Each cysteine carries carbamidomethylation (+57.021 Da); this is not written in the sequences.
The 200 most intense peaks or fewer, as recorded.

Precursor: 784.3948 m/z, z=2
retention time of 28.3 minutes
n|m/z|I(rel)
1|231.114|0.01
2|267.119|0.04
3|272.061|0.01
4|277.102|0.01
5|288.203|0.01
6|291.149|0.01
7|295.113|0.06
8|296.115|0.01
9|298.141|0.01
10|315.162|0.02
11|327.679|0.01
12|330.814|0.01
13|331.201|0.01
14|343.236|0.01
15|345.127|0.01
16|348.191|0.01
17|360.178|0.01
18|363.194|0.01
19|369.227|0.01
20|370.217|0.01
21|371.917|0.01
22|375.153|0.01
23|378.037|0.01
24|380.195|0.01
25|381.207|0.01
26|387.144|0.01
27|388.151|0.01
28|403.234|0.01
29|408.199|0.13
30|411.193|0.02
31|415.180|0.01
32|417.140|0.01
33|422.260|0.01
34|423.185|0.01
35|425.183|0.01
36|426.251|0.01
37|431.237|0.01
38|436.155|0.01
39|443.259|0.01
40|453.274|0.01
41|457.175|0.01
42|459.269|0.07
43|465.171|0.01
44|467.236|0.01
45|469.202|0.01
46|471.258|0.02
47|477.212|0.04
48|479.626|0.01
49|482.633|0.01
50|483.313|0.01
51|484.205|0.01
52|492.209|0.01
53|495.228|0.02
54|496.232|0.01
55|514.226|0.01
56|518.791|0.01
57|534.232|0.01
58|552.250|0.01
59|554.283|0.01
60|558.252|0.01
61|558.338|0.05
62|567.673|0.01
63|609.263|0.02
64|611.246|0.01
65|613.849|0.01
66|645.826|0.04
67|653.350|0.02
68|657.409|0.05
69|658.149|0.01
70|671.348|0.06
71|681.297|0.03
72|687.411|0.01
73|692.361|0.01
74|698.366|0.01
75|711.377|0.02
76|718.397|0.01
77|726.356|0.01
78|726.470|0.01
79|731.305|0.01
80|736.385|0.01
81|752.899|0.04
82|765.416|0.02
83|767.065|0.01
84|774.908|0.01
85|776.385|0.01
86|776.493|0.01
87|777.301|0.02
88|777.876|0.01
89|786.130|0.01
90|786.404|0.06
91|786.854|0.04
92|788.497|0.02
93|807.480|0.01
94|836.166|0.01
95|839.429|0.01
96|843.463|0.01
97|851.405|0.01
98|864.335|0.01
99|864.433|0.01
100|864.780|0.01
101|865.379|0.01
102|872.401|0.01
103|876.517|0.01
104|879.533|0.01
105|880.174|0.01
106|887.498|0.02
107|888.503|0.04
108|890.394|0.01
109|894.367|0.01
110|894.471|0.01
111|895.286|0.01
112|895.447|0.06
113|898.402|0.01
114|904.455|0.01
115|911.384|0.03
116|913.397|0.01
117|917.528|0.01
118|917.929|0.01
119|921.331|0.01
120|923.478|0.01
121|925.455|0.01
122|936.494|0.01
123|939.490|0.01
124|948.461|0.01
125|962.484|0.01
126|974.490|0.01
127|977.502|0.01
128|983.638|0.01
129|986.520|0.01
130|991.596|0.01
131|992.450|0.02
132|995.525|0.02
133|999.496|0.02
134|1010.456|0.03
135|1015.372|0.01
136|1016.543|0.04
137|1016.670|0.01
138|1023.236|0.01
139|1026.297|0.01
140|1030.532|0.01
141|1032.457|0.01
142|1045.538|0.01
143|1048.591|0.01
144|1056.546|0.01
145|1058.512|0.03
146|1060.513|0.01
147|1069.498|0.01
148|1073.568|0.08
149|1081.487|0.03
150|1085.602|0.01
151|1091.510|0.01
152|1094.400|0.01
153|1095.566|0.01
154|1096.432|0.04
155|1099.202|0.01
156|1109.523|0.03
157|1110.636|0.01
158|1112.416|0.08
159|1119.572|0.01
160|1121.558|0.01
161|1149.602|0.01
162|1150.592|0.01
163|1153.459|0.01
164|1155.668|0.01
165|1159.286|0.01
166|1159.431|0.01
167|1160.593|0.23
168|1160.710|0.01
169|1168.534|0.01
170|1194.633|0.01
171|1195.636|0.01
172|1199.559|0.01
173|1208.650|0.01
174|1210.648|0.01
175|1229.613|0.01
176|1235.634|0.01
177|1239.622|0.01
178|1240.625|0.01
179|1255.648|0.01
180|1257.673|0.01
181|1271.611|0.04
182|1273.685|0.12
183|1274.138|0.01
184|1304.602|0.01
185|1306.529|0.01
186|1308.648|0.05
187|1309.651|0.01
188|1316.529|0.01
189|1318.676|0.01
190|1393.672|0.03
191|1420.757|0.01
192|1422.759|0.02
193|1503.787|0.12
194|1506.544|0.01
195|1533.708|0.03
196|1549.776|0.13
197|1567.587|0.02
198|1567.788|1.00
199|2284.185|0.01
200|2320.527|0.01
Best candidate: M(ox)FISGETEVVGNLR, probability 99%
Modified residues: oxidation on M1
Chemical formula: C67H110N18O23S
Monoisotopic mass: 1566.7712 Da
Error: +2.5 ppm
Cleavages seen: 11 of 13
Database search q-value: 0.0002
Order taken from the database: T7-E8, G11-N12
Fragment annotation: 288.203: y_2, 459.269: y_4, 558.338: y_5, 657.409: y_6, 887.498: y_8, 1016.543: y_9, 1073.568: y_10, 1160.593: y_11, 1273.685: y_12, 1420.757: y_13, 295.113: b_2, 408.199: b_3, 495.228: b_4, 552.250: b_5, 681.297: b_6, 911.384: b_8, 1010.456: b_9, 1109.523: b_10, 1393.672: b_13, 1056.546: y_10-NH3, 231.114: b_2-CH4SO, 277.102: b_2-H2O, 477.212: b_4-H2O, 992.450: b_9-H2O, 1091.510: b_10-H2O, 267.119: a_2, 467.236: a_4, 1567.788: precursor, 348.191: internal FIS, 375.153: internal SGET, 296.115: b_2 iso1, 496.232: b_4 iso1

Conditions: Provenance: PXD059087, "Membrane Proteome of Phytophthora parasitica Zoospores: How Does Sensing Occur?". The sample was taken from Phytophthora nicotianae. Recorded for this sample: material: zoospore flagella membrane fraction; time: zoospore stage; medium: V8 liquid medium, then 2% water agar for 7 days, zoospores released in water; extract: membrane-enriched (Mem-PER), SDS-PAGE gel band in-gel tryptic digest. Digestion: trypsin. Source instrument: timsTOF Pro.